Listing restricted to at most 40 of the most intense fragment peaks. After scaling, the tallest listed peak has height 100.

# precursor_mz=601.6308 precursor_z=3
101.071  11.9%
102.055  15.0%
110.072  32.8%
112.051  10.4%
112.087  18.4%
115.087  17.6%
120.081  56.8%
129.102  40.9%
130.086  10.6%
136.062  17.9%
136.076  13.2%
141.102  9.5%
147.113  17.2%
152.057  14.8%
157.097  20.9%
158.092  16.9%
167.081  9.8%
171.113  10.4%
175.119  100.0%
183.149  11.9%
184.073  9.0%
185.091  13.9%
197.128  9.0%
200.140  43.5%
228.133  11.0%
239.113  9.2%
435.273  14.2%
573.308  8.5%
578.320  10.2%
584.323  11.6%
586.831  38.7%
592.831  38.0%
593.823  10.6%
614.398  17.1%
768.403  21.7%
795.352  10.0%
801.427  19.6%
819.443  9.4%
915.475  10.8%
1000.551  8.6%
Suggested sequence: SPLTHGSDVQS[Phospho]PTIKR (75%) / S[Phospho]PLTHGSDVQSPTIKR (10%)
Observed mass: 1801.871 Da
Peaks accounted for (best match):
101.071	imm(Q)
110.072	imm(H)
112.087	imm(R-NH3)
157.097	a2
158.092	y1-NH3
167.081	b2-H2O
175.119	y1
185.091	b2
200.140	y3-NH3^2
614.398	y5
795.352	b8

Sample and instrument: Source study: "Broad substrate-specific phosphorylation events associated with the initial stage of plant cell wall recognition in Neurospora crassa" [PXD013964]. Species: Neurospora crassa. Experimental condition: strain: FGSC 2489; genotype: wild type; medium: Vogel's salts, pre-grown on 2% sucrose; treatment: D-galacturonic acid + L-rhamnose; dose: 1 mM each; time: 2 minute; extract: IMAC phosphopeptide enrichment. The proteins underwent trypsin digestion. Data acquired on Q Exactive.